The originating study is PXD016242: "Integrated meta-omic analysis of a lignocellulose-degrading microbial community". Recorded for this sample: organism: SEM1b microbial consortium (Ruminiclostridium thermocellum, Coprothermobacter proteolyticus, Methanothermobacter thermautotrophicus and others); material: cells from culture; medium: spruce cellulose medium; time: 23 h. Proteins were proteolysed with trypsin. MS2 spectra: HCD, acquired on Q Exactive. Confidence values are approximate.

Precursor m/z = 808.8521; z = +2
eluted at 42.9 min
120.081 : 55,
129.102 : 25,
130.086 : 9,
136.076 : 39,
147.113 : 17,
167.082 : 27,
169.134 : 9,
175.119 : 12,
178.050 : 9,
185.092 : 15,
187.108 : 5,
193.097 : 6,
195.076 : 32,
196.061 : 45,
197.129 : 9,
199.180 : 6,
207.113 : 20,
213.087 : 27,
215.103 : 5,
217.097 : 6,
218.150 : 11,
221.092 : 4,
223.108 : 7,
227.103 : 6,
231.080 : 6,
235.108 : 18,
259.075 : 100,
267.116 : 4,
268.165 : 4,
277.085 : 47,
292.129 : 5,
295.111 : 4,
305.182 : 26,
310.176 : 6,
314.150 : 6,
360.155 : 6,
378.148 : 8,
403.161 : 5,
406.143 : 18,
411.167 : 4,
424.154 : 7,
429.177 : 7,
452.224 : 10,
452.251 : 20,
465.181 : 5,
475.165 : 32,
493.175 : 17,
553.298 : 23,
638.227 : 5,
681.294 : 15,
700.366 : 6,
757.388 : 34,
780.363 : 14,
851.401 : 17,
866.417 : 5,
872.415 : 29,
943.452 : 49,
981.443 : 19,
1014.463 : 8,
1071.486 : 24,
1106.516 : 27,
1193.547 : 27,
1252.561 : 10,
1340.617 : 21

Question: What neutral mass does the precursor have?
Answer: 1615.690 Da, where the mass equals 2 times (m/z − 1.00728).

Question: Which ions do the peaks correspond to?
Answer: 147.113 y1 +K, 218.150 y2 +A, 305.182 y3 +S, 452.251 y4 +F, 553.298 y5 +T, 700.366 y6 +F, 757.388 y7 +G, 872.415 y8 +D, 943.452 y9 +A, 1106.516 y10 +Y, 1193.547 y11 +S, 1340.617 y12 +F, 277.085 b2 +EM[Oxidation], 424.154 b3 +F, 129.102 y1-H2O, 130.086 y1-NH3, 213.087 b2-CH4SO, 259.075 b2-H2O, 360.155 b3-CH4SO, 406.143 b3-H2O, 493.175 b4-H2O, 207.113 internal FS-CO, 217.097 internal FS-H2O, 235.108 internal FS, 267.116 internal M[Oxidation]F-CO, 295.111 internal M[Oxidation]F, 120.081 imm. F, 136.076 imm. Y

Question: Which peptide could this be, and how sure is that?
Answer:
- EM[Oxidation]FSYADGFTFSAK (confidence 0.99)

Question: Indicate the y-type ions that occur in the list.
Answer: y1, y2, y3, y4, y5, y6, y7, y8, y9, y10, y11 and y12.

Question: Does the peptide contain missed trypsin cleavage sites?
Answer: Count: 0.

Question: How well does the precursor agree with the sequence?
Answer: Compared with the calculated m/z (808.8505), the error amounts to +2.0 ppm.

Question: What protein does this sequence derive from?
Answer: Tyrosine phenol-lyase (Beta-tyrosinase) (COPRO5265_1547, B5Y6C5, Coprothermobacter proteolyticus), residues 242 to 255.